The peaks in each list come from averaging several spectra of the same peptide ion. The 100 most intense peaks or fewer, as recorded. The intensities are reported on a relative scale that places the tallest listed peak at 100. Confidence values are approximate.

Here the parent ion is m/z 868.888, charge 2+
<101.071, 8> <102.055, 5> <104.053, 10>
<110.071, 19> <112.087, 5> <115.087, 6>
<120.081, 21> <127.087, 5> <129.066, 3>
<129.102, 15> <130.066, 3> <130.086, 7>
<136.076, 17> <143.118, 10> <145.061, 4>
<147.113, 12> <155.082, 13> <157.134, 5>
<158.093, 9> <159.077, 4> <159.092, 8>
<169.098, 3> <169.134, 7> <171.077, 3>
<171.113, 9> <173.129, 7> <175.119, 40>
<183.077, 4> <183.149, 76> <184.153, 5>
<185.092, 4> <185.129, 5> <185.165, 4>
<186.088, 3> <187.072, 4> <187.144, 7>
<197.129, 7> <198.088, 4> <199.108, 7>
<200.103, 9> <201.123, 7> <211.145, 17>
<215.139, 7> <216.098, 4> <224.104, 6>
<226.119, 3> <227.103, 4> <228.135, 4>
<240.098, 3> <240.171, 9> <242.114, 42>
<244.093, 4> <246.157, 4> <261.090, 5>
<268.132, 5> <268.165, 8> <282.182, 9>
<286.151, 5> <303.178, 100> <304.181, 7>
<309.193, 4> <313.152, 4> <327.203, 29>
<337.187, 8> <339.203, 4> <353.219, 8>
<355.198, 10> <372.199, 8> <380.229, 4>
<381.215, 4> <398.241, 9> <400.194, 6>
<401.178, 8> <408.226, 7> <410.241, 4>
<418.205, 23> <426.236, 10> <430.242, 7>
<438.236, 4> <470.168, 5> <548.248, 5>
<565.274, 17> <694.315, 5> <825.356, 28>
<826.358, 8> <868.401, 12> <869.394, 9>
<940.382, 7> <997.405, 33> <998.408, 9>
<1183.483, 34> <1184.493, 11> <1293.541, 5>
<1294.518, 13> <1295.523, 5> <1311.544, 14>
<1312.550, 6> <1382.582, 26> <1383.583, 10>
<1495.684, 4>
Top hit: SGPIAQWGDMEFN[Deamidated]GAR
Probability correct: 99%
Elemental formula: C75H109N21O25S; Backbone bonds with an ion: 14 of 15; Protein: Leucine-specific-binding protein (livK, P04816); Protein positions: 35-50; Order not shown by the fragments: S1-G2
Explained peaks: 101.071 immonium Q; 102.055 immonium E; 104.053 immonium M; 112.087 immonium R-NH3; 120.081 immonium F; 127.087 internal GP-CO; 129.066 internal GA; 145.061 b2; 155.082 internal GP; 157.134 internal IA-CO; 158.093 y1-NH3; 159.092 immonium W; 175.119 y1; 183.149 internal PI-CO; 184.153 internal PI-CO iso1; 185.129 internal IA; 200.103 internal AQ; 211.145 internal PI; 224.104 b3-H2O; 242.114 b3; 244.093 internal N[Deamidated]GA; 246.157 y2; 261.090 internal ME; 268.165 internal GPI; 282.182 internal PIA; 286.151 y3-NH3; 303.178 y3; 304.181 y3 iso1; 327.203 a4; 337.187 b4-H2O; 339.203 internal GPIA; 355.198 b4; 398.241 a5; 400.194 y4-H2O; 401.178 y4-NH3; 408.226 b5-H2O; 410.241 internal PIAQ; 418.205 y4; 426.236 b5; 548.248 y5-NH3; 565.274 y5; 694.315 y6; 825.356 y7; 826.358 y7 iso1; 940.382 y8; 997.405 y9; 998.408 y9 iso1; 1183.483 y10; 1184.493 y10 iso1; 1293.541 y11-H2O; 1294.518 y11-NH3; 1295.523 y11-NH3 iso1; 1311.544 y11; 1312.550 y11 iso1; 1382.582 y12; 1383.583 y12 iso1

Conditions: The sample comes from Escherichia coli. Tandem mass spectra were obtained by HCD.